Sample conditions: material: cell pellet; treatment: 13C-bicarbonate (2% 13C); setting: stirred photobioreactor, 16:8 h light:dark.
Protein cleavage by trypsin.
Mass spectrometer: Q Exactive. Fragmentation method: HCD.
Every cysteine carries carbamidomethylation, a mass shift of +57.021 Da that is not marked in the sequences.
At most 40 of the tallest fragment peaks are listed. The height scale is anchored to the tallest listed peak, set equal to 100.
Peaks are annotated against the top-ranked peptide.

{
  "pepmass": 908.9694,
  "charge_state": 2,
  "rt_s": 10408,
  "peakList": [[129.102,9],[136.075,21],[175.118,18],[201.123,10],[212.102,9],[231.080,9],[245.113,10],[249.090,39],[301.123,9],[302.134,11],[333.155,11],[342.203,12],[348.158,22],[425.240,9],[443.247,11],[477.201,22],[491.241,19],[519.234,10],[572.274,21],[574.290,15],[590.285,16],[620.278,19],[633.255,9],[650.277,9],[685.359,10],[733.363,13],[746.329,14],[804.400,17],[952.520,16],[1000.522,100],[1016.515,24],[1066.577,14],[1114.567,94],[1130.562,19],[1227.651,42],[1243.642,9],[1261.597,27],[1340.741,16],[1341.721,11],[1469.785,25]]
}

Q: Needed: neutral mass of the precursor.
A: 1815.924 Da [(m/z − 1.00728) × 2].

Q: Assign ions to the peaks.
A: 175.118 y1+, 201.123 internal TV, 212.102 internal NP, 231.080 b2-H2O+, 249.090 b2+, 342.203 internal VEL, 348.158 b3+, 443.247 internal TVEL, 477.201 b4+, 491.241 y4+, 572.274 b5-H2O+, 590.285 b5+, 620.278 y5+, 685.359 b6-H2O+, 733.363 y6+, 804.400 y7+, 1000.522 y9+, 1114.567 y10+, 1227.651 y11+, 1340.741 y12+, 1469.785 y13+

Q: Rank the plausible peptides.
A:
1. M[Oxidation]TVELINPVAIEQGMR, probability 99%

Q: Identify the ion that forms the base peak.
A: m/z 1000.522 is identified as y9+, representing the last 9 residues (PVAIEQGMR), charge 1+.

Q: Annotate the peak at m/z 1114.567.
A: The ion y10+ gives the peak at m/z 1114.567; it corresponds to the last 10 residues (NPVAIEQGMR), charge 1+.

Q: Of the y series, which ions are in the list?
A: y1, y4, y5, y6, y7, y9, y10, y11, y12 and y13.